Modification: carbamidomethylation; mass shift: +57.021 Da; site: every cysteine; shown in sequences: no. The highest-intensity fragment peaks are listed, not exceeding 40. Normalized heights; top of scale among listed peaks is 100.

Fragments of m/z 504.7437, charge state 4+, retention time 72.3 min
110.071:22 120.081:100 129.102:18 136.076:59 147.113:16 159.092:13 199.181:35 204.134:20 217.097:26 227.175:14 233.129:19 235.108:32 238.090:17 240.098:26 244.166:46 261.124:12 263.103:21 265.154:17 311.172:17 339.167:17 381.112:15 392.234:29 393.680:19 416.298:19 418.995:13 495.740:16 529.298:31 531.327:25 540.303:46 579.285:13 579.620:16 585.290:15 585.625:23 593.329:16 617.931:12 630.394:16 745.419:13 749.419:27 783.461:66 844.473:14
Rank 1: FDPYEHEALFHTPVEGK
Posterior probability: 90%
Close rivals: none found
Precursor error: +1.6 ppm
Bonds covered: 4 of 16
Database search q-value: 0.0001
Stretches of unproven order: F1-D2, P3-T12, P13-E15
Assignments:
110.071 22 immonium H
120.081 100 immonium F
129.102 18 y1-H2O
136.076 59 immonium Y
147.113 16 y1
159.092 13 unassigned
199.181 35 unassigned
204.134 20 y2
217.097 26 unassigned
227.175 14 unassigned
233.129 19 unassigned
235.108 32 a2
238.090 17 unassigned
240.098 26 unassigned
244.166 46 unassigned
261.124 12 unassigned
263.103 21 b2
265.154 17 y5^2+
311.172 17 unassigned
339.167 17 unassigned
381.112 15 unassigned
392.234 29 unassigned
393.680 19 unassigned
416.298 19 unassigned
418.995 13 unassigned
495.740 16 unassigned
529.298 31 y5
531.327 25 unassigned
540.303 46 unassigned
579.285 13 unassigned
579.620 16 unassigned
585.290 15 y15^3+
585.625 23 y15^3+ iso1
593.329 16 unassigned
617.931 12 unassigned
630.394 16 unassigned
745.419 13 unassigned
749.419 27 unassigned
783.461 66 unassigned
844.473 14 unassigned

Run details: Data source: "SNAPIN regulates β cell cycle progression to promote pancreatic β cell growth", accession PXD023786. Biological source: Mus musculus. Sample details: strain: Min6; material: pancreatic beta cell line cells; treatment: anti-Flag pull-down; extract: Flag immunoprecipitation eluate. Proteins were subjected to digestion with trypsin. The mass spectrometer used was Orbitrap Fusion Lumos, with HCD as the fragmentation method.